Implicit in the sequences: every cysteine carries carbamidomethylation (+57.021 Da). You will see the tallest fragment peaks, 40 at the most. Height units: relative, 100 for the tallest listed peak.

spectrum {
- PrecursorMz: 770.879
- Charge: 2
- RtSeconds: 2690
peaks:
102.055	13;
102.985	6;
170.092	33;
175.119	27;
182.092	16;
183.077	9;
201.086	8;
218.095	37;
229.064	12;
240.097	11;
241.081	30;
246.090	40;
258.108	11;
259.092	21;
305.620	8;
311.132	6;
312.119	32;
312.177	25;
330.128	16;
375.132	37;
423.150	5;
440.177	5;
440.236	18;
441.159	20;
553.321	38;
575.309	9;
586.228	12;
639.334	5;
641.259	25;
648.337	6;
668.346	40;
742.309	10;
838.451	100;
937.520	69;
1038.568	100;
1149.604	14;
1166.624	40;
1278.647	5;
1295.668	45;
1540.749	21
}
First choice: NMEQTVK[+42.0106]DLQHR [99%]
Formula: C63H105N21O22S
Calculated mass: 1539.7464 Da
Intensity explained: 75%
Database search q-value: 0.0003
Residues the ladder does not order: N1-M2
Fragment matches: 175.119 is y1 | 312.177 is y2 | 440.236 is y3 | 553.321 is y4 | 668.346 is y5 | 838.451 is y6 | 937.520 is y7 | 1038.568 is y8 | 1166.624 is y9 | 1295.668 is y10 | 648.337 is y10++ | 246.090 is b2 | 375.132 is b3 | 1149.604 is y9-NH3 | 575.309 is y9-NH3++ | 1278.647 is y10-NH3 | 639.334 is y10-H2O++ | 229.064 is b2-NH3 | 586.228 is b5-H2O | 218.095 is a2 | 1540.749 is precursor | 240.097 is int. EQ-H2O | 258.108 is int. EQ | 102.055 is immonium E

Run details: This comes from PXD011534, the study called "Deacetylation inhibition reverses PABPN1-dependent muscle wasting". Derived from Mus musculus. Muscle protein reduced (DTT), alkylated (IAA), trypsin-digested; acetyl-lysine peptides enriched with PTMScan immunoaffinity beads, C18 cleanup; one-hour gradient on Q Exactive HF, technical duplicates. Recorded for this sample: genotype: PABPN1 knockdown (shRNA); extract: acetyl-lysine peptide enrichment. The enzyme used for digestion was trypsin.